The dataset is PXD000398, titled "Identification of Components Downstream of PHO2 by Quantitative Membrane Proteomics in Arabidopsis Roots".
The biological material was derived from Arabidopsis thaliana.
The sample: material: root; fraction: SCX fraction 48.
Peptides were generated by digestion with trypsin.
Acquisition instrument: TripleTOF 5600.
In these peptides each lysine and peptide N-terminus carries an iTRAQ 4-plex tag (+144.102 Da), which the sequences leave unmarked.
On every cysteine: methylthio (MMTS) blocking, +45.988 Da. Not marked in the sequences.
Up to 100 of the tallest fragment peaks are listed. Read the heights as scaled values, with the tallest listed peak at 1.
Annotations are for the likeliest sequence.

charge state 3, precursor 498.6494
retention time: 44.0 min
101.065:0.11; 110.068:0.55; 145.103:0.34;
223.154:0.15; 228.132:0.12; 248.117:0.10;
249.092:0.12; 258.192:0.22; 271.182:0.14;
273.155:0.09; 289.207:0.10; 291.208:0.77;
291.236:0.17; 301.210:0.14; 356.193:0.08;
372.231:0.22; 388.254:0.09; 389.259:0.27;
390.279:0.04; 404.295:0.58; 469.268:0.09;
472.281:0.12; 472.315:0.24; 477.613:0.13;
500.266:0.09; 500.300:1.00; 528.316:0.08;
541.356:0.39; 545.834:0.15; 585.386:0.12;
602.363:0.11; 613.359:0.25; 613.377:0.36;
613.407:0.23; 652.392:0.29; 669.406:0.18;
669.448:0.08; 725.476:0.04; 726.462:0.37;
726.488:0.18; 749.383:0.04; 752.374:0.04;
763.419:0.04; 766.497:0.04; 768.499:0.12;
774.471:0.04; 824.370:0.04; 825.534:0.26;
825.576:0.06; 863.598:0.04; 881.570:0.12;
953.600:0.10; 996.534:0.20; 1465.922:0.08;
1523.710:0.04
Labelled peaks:
- y2+ +IK, 404.295
- y3+ +H, 541.356
- y3++, 271.182
- y4+ +Q, 669.406
- y5+ +V, 768.499
- y6+ +L, 881.570
- b1+ +L, 258.192
- b2+ +N, 372.231
- b3+ +Q, 500.300
- b4+ +I, 613.377
- b5+ +L, 726.462
- b6+ +V, 825.534
- b7+ +Q, 953.600
- b8++ +H, 545.834
- b9++ +I, 602.363
- y4-NH3+, 652.392
- a4+, 585.386
- internal-VQ, 228.132
- internal-NQI, 356.193
ID: LNQILVQHIK
Conf.: 0.99
PTMs: only the fixed ones
Chemical formula: C63[13C]6H120N18[15N]2O16
Monoisotopic mass: 1492.9333 Da
Precursor mass error: -4.6 ppm
Cleavages seen: 9 of 9
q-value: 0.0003